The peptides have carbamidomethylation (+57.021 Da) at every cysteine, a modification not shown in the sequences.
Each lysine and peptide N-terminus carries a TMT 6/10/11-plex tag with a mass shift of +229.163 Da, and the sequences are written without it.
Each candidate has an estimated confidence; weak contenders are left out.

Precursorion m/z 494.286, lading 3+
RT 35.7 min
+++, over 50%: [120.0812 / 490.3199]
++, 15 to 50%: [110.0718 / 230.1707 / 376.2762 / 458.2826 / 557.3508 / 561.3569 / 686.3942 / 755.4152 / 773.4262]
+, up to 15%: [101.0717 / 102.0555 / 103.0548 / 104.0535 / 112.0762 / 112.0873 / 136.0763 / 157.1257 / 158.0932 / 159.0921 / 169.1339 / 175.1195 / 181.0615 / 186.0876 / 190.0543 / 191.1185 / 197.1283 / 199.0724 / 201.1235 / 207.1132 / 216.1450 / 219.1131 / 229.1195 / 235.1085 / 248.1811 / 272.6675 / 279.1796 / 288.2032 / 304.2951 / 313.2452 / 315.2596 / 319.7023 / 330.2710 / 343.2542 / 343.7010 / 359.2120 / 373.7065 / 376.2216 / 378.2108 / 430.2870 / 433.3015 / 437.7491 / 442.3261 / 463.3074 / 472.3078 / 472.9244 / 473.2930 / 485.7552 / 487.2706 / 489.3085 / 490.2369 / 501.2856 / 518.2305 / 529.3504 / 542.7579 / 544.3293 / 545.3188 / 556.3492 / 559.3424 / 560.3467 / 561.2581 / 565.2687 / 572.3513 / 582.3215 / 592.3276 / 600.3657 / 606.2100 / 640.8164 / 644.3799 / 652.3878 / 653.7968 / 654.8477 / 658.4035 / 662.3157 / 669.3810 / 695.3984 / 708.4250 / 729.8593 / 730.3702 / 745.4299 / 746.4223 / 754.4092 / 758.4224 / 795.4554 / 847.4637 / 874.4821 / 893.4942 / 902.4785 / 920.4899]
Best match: EVVESFANK
Reliability: firm
Also possible: none
Intensity explained: 71%
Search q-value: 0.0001
Neutral mass: 1479.836 Da
Order taken from the database: none
Identified fragments: 102.0555 -> E immonium, 120.0812 -> F immonium, 158.0932 -> AN-CO internal, 186.0876 -> AN internal, 191.1185 -> FA-CO internal, 201.1235 -> VE-CO internal, 207.1132 -> SF-CO internal, 219.1131 -> FA internal, 229.1195 -> VE internal, 230.1707 -> tag ion, 235.1085 -> SF internal, 272.6675 -> y3-NH3^2, 359.2120 -> b1, 376.2762 -> y1, 430.2870 -> a2, 458.2826 -> b2, 472.3078 -> y2-H2O, 473.2930 -> y2-NH3, 490.3199 -> y2, 529.3504 -> a3, 544.3293 -> y3-NH3, 557.3508 -> b3, 561.3569 -> y3, 658.4035 -> a4, 686.3942 -> b4, 708.4250 -> y4, 745.4299 -> a5, 755.4152 -> b5-H2O, 773.4262 -> b5, 795.4554 -> y5, 902.4785 -> b6-H2O, 920.4899 -> b6

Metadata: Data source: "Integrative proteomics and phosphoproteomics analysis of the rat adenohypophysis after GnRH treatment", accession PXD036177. Organism(s): Rattus norvegicus. Experimental condition: material: adenohypophysis; multiplexed conditions: negative control and GnRH (gonadorelin) treated. The peptides come from proteins digested with trypsin. Which instrument and fragmentation? Q Exactive HF and HCD.